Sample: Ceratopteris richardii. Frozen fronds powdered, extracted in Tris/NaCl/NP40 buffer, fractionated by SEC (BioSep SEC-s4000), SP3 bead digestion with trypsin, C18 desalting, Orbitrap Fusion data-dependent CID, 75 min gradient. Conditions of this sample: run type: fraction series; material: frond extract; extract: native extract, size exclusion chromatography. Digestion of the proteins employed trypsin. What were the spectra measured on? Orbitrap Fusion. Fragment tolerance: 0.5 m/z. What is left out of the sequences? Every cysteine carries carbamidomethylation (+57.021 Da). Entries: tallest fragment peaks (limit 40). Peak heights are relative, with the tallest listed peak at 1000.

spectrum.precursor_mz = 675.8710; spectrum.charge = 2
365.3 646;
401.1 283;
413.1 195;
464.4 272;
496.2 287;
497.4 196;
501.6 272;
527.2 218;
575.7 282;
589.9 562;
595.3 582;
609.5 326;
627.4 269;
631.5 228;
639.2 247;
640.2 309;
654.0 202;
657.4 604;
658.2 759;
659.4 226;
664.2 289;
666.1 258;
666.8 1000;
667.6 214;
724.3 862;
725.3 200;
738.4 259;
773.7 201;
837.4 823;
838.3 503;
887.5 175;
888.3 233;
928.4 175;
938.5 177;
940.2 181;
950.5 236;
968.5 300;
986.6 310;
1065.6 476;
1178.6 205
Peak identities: 365.3 = y3 | 464.4 = y4 | 595.3 = y5 | 724.3 = y6 | 837.4 = y7 | 950.5 = y8 | 1065.6 = y9 | 1178.6 = y10 | 589.9 = y10++ | 640.2 = y11++ | 401.1 = b4 | 627.4 = b6 | 887.5 = b8 | 986.6 = b9 | 496.2 = b5-H2O | 738.4 = b7-H2O | 968.5 = b9-H2O | 666.8 = parent-H2O++ | 725.3 = y6 M+1 | 838.3 = y7 M+1
ID: ATIDLIEMVFAK
P(correct): 99%
Also possible: n/a
PTMs: none; Chemical formula: C62H103N13O18S; Theoretical neutral mass: 1349.7265 Da; Mass error: +0.7 ppm; Explained intensity: 61%; Cleavages seen: 9 of 11